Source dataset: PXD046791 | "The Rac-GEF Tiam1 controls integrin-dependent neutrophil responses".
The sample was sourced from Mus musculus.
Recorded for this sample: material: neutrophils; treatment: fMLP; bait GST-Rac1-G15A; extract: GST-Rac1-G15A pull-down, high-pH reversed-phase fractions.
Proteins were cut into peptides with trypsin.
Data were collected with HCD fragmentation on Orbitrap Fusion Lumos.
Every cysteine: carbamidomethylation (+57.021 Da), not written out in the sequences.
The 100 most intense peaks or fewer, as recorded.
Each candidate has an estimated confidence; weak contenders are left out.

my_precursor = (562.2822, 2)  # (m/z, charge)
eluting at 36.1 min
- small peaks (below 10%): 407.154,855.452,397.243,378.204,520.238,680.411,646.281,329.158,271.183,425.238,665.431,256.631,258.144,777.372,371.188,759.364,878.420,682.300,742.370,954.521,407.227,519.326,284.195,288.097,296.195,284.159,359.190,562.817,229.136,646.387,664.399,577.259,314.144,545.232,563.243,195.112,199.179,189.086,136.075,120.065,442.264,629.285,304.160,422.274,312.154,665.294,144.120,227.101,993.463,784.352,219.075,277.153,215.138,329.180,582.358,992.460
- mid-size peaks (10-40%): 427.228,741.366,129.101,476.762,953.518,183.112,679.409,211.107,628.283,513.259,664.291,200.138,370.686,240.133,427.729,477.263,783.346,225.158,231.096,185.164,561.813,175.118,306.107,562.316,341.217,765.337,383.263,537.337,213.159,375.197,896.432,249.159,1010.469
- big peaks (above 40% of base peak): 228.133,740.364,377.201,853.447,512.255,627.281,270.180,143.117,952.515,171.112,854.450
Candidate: LNLTSW(+31.99)KET
Probability correct: 0.90
Mods: dioxidation on W6
Chemical formula: C49H78N12O18
Source protein: Myeloperoxidase (Mpo, P11247)
Location: 710-718
Protein's organism: Mus musculus
Precursor neutral mass: 1122.550 Da
Peak labels:
120.065 → y1
377.201 → y3
682.300 → y5
783.346 → y6
896.432 → y7
1010.469 → y8
228.133 → b2
341.217 → b3
442.264 → b4
231.096 → y2-H2O
359.190 → y3-H2O
577.259 → y4-H2O
664.291 → y5-H2O
765.337 → y6-H2O
878.420 → y7-H2O
992.460 → y8-H2O
211.107 → b2-NH3
425.238 → b4-NH3
200.138 → a2
329.180 → int NLT
407.154 → int TSW(+31.99)
520.238 → int LTSW(+31.99)
563.243 → int SW(+31.99)KE
229.136 → b2 iso1
378.204 → y3 iso1
665.294 → y5-H2O iso1
784.352 → y6 iso1
993.463 → y8-H2O iso1